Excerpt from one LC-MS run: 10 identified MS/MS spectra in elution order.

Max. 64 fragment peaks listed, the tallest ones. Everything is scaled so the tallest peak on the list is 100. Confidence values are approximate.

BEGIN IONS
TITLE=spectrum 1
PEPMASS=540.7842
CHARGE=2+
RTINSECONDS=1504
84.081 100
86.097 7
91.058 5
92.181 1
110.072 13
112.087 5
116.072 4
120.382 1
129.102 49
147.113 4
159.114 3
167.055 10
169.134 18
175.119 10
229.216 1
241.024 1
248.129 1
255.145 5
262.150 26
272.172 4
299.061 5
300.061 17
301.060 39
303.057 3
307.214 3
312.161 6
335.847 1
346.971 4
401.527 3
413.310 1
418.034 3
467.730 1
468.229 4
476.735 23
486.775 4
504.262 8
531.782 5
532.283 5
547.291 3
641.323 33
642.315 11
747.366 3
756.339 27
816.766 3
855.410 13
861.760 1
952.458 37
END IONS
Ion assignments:
84.081 → immonium K-NH3
952.458 → y8
641.323 → y5
756.339 → y6
476.735 → y8²⁺
110.072 → immonium H
855.410 → y7
175.119 → y1
504.262 → y4
312.161 → y5-H2O²⁺
112.087 → immonium R-NH3
532.283 → parent-H2O²⁺+i
255.145 → y2-NH3
531.782 → parent-H2O²⁺
468.229 → y8-NH3²⁺
272.172 → y2
307.214 → b3-H2O
467.730 → y8-H2O²⁺
Proposed peptide: KPVDHTMPR, secure

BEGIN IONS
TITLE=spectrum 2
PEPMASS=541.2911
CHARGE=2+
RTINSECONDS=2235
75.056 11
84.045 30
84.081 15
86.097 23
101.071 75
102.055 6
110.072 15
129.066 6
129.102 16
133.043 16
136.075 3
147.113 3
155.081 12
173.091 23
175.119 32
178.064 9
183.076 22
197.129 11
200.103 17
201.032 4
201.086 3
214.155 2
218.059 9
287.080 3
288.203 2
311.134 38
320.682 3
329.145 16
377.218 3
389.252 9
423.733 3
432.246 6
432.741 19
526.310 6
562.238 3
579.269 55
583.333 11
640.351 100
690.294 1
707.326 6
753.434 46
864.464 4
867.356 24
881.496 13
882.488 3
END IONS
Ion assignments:
640.351 → y6
101.071 → immonium Q
753.434 → y7
311.134 → b3-H2O
175.119 → y1
84.045 → immonium E-H2O
173.091 → a2
86.097 → immonium L/I
183.076 → b2-H2O
432.741 → y8-NH3²⁺
200.103 → int AQ
329.145 → b3
110.072 → immonium H
881.496 → y8
583.333 → y5
389.252 → y3
102.055 → a1
432.246 → y8-H2O²⁺
526.310 → y4
864.464 → y8-NH3
377.218 → y7²⁺
201.086 → b2
320.682 → y6²⁺
288.203 → y2
Proposed peptide: EAQLGGHTLR, secure

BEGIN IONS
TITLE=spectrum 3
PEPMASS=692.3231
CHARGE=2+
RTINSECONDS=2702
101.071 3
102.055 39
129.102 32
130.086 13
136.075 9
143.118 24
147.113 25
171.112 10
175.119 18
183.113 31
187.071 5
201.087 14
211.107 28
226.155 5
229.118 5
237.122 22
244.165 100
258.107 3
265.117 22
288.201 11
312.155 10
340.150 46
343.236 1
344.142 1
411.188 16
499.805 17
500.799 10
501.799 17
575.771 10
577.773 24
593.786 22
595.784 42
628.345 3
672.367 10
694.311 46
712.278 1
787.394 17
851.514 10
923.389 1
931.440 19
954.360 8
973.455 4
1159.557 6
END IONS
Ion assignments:
244.165 → y2
340.150 → b3
102.055 → immonium E
129.102 → y1-H2O
183.113 → a2
211.107 → b2
147.113 → y1
787.394 → y8
411.188 → b4
130.086 → y1-NH3
312.155 → a3
672.367 → y7
226.155 → y2-H2O
973.455 → y10
258.107 → int EAG
101.071 → immonium Q
712.278 → b7
343.236 → y3
Proposed peptide: (pyro)-QVEAGEDGNASVPK, secure

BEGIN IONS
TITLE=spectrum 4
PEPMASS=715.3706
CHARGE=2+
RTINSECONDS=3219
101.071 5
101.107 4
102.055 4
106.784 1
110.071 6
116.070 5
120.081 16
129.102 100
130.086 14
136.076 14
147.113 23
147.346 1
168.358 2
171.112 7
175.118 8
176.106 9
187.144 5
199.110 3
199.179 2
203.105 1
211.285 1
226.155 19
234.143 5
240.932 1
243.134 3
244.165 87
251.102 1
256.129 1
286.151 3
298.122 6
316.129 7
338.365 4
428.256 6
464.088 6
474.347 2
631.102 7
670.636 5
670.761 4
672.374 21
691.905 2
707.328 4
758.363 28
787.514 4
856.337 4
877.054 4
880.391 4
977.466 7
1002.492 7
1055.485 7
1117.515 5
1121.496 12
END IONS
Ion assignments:
129.102 → y1-H2O
244.165 → y2
758.363 → b8
147.113 → y1
672.374 → y6
226.155 → y2-H2O
130.086 → y1-NH3
1002.492 → y10
1055.485 → b11-H2O
1117.515 → y11
101.107 → a1
Proposed peptide: KALDGTGDPMSLPK, probable

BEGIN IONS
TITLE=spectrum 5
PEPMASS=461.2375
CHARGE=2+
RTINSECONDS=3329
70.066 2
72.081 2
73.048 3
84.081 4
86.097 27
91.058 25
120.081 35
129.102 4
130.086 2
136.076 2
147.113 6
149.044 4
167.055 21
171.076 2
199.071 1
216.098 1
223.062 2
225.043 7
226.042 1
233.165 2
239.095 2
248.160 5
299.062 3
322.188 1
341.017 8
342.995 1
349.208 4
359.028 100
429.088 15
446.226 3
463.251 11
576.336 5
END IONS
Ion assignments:
120.081 → immonium F
86.097 → immonium L/I
463.251 → y4
147.113 → y1
576.336 → y5
248.160 → y2
129.102 → y1-H2O
84.081 → immonium K-NH3
349.208 → y3
446.226 → y4-NH3
171.076 → a2
130.086 → y1-NH3
199.071 → b2
Proposed peptide: (pyro)-QSFLNTTK, secure

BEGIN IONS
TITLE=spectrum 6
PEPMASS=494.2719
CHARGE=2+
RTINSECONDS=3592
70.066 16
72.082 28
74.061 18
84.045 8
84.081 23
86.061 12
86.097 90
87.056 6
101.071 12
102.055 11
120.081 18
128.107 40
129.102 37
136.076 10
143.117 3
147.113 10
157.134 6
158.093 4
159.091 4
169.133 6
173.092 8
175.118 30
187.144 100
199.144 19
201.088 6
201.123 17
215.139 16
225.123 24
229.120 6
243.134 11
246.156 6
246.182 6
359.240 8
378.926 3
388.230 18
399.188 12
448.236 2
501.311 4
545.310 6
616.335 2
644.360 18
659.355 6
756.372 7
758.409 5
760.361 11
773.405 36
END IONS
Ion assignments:
187.144 → a2
86.097 → immonium L/I
773.405 → y6
175.118 → y1
74.061 → a1
215.139 → b2
359.240 → y3
756.372 → y6-NH3
246.156 → y2
659.355 → y5
87.056 → immonium N
158.093 → y1-NH3
159.091 → immonium W
Proposed peptide: TLNNWIAR, secure

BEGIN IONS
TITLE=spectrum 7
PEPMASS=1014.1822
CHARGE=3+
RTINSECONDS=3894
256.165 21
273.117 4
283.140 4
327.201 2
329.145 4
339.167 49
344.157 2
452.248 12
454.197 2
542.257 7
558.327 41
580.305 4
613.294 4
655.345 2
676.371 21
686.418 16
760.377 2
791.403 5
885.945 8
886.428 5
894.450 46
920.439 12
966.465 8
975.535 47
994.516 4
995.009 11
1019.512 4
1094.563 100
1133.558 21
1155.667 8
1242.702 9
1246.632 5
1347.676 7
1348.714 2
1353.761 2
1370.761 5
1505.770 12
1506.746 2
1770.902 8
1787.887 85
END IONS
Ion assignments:
1787.887 → y18
894.450 → y18²⁺
676.371 → y7
256.165 → b3
1133.558 → y11
1505.770 → y15
920.439 → y9
885.945 → y18-NH3²⁺
1347.676 → y13
542.257 → int PGQGTT
791.403 → y8
1246.632 → y12
329.145 → int AQE
283.140 → int PGQ
273.117 → int ANS
1019.512 → y10
327.201 → b4
344.157 → int AANS
655.345 → b7
Proposed peptide: ALAAQEAAAANSAIPGQGTTINVEDTSGAGKR, probable

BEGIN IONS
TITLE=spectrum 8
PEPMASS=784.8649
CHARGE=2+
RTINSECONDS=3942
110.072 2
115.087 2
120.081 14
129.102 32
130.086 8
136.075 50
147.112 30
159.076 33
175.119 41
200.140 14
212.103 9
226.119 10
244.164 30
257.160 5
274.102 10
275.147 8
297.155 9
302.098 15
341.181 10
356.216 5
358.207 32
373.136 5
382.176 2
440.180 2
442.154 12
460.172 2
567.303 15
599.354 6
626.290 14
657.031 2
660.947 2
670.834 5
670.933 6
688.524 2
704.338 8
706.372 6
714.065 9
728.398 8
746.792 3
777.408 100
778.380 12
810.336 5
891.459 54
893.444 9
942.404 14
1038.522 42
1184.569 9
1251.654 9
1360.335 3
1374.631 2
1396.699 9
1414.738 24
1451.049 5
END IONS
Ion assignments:
891.459 → y7
136.075 → immonium Y
1038.522 → y8
159.076 → b2
129.102 → y1-H2O
358.207 → y3
244.164 → y2
147.112 → y1
302.098 → int ADD
120.081 → immonium F
442.154 → b5-H2O
274.102 → int SAD
341.181 → y3-NH3
212.103 → b3-H2O
130.086 → y1-NH3
728.398 → y6
599.354 → y5
373.136 → int ADDA
440.180 → int FYE
382.176 → int AFY
460.172 → b5
Proposed peptide: ASADDAFYELQNPK, secure

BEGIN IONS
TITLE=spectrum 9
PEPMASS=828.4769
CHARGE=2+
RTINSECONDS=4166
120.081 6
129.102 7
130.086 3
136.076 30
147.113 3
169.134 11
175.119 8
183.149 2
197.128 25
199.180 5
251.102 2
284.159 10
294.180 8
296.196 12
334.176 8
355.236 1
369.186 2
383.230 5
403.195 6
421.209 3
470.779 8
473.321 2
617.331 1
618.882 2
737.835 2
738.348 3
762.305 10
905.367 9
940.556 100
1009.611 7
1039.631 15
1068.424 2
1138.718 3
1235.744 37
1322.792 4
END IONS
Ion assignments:
940.556 → y8
1235.744 → y11
136.076 → immonium Y
197.128 → int PV
1039.631 → y9
296.196 → int PVV
169.134 → int PV-CO
284.159 → int SPV
470.779 → y8²⁺
334.176 → b3
175.119 → y1
403.195 → b4-H2O
383.230 → int SPVV
1322.792 → y12
421.209 → b4
251.102 → int YS
473.321 → y4
617.331 → b6
Proposed peptide: LGYSPVVPLQEGIKR, probable

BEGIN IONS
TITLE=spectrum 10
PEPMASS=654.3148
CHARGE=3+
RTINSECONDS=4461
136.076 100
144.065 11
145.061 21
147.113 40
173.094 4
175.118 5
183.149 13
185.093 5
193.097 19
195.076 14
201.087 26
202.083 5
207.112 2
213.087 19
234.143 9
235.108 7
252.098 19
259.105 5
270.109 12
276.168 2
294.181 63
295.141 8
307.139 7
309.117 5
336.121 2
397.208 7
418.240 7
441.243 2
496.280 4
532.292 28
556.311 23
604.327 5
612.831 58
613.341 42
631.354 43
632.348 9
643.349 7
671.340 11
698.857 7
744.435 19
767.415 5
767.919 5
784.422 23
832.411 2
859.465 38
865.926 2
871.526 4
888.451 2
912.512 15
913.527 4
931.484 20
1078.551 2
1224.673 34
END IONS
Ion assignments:
136.076 → immonium Y
294.181 → y2
612.831 → y10²⁺
147.113 → y1
1224.673 → y10
784.422 → y6
556.311 → y4
145.061 → int SG
213.087 → b2-H2O
912.512 → y7
270.109 → b3-H2O
671.340 → y5
144.065 → b1
698.857 → y12²⁺
202.083 → int SGG
604.327 → y10-NH3²⁺
259.105 → int SGGG
185.093 → int PS
441.243 → int PSQK
276.168 → y2-H2O
865.926 → y16²⁺
Proposed peptide: (ac)-TSGGGYGDPSQKIDYVFK, secure
Looks chimeric with: YALKPDAETLDIVNTAAR/3 at m/z 654.35, with y1 175.118, b2 235.108, y4 418.240, y6 631.354, y7 744.435, y8 859.465

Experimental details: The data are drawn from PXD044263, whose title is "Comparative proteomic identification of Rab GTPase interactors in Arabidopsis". Sample organism: Arabidopsis thaliana. Peptides were produced with trypsin as the protease. The instrument in this experiment was Q Exactive.